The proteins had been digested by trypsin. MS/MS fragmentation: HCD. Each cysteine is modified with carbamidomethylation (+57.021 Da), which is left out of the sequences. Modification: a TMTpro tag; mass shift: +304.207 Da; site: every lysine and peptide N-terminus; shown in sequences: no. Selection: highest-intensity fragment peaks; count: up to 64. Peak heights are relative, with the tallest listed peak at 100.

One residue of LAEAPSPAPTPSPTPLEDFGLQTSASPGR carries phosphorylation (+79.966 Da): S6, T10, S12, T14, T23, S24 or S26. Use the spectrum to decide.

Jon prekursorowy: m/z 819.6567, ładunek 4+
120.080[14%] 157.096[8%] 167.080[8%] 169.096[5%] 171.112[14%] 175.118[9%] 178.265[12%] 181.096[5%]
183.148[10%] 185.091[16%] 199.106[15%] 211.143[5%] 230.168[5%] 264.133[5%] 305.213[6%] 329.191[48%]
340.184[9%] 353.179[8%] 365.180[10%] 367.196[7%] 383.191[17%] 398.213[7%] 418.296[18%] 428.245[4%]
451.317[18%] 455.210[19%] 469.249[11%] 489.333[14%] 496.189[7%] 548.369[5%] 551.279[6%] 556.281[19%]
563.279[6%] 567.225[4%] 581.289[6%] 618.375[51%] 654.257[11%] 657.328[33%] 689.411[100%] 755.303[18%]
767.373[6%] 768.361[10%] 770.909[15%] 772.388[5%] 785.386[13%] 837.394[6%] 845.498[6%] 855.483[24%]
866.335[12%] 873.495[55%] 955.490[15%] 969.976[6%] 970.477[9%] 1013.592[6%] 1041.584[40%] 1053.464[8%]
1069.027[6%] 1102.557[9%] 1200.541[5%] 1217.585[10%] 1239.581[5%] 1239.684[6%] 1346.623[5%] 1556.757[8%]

With the modification at S26, the peptide reads LAEAPSPAPTPSPTPLEDFGLQTSAS[Phospho]PGR. Judged by y4 at 496.189 and y5 at 567.225, the fit is to S26 and not to S24. Putting the modification on S26 matches y4 at 496.189, y5 at 567.225 and y6 at 654.257; putting it on T23 does not. A modification at S26 accounts for y6 at 654.257, y7 at 755.303 and y10 at 1053.464, whereas one at T14 does not.

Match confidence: confident
Explained peaks: y1 (175.118); y3 (329.191); y4 (496.189); y5 (567.225); y6 (654.257); y7 (755.303); y10 (1053.464); y11 (1200.541); b1 (418.296); b2 (489.333); b3 (618.375); b4 (689.411); b6 (873.495); b8 (1041.584); b10 (1239.684); y4-H3PO4 (398.213); y5-H3PO4 (469.249); y6-H3PO4 (556.281); y7-H3PO4 (657.328); y8-H3PO4 (785.386); y8-NH3 (866.335); y10-H3PO4 (955.490); y11-H3PO4 (1102.557); y12-H3PO4 (1217.585); y13-H3PO4 (1346.623); y15-H3PO4 (1556.757); y19-H3PO4 2+ (969.976); y21-H3PO4 2+ (1069.027); b6-H2O (855.483); a6 (845.498); a8 (1013.592); int(PS-CO) (157.096); int(PS-H2O) (167.080); int(AP) (169.096); int(GL) (171.112); int(PT-H2O) (181.096); int(PL-CO) (183.148); int(PS) (185.091); int(PT) (199.106); int(PL) (211.143); int(PLE) (340.184); int(APSP) (353.179); int(PAPT) (367.196); int(PTPS) (383.191); int(PLED) (455.210); int(PSPAPT) (551.279); int(PTPSPT) (581.289); imm(F) (120.080); tag ion (305.213); y19-H3PO4 2+ iso1 (970.477)